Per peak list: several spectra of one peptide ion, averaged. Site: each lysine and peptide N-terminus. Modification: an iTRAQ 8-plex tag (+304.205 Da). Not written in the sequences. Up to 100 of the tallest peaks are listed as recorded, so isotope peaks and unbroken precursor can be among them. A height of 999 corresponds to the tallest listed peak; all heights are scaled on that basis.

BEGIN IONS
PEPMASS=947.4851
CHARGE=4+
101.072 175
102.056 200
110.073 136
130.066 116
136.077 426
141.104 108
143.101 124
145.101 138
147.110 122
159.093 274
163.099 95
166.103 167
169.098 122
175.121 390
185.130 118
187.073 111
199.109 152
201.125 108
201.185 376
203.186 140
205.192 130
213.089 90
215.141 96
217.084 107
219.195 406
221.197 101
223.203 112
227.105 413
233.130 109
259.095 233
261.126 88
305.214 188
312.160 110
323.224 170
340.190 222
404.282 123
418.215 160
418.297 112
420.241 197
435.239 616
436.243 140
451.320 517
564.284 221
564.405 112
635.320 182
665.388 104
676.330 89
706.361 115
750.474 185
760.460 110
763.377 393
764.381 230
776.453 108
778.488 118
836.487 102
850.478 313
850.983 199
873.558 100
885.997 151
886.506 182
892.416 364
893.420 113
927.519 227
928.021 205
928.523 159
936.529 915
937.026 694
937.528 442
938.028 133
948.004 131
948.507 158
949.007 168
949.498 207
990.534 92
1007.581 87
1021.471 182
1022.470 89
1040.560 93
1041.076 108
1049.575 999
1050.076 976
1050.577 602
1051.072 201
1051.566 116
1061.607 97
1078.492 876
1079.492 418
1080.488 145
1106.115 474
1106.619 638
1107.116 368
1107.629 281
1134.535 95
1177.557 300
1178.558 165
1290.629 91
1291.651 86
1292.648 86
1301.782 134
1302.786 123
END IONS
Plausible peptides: {"VGN[Deamidated]SLVDAFTLQYYEGFPMDQVAWGEIK": 0.90}
Modifications: deamidation on N3
Cleavages seen: 9 of 27
Order not fixed by the main ion series: G2-L5, V6-D7, F9-V22, G25-E26
Fragment annotation:
m/z 936.529: y5
m/z 451.320: y1
m/z 937.528: y5 M+1
m/z 136.077: imm Y
m/z 159.093: imm W
m/z 102.056: imm E
m/z 305.214: tag ion
m/z 750.474: y4
m/z 101.072: imm Q
m/z 404.282: b1
m/z 564.405: y2
m/z 776.453: b5
m/z 1061.607: b8
m/z 990.534: b7
m/z 1007.581: y6
m/z 1291.651: b10-H2O
m/z 1292.648: b10-H2O M+1

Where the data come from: The sample was taken from Escherichia coli. Fragmented using HCD.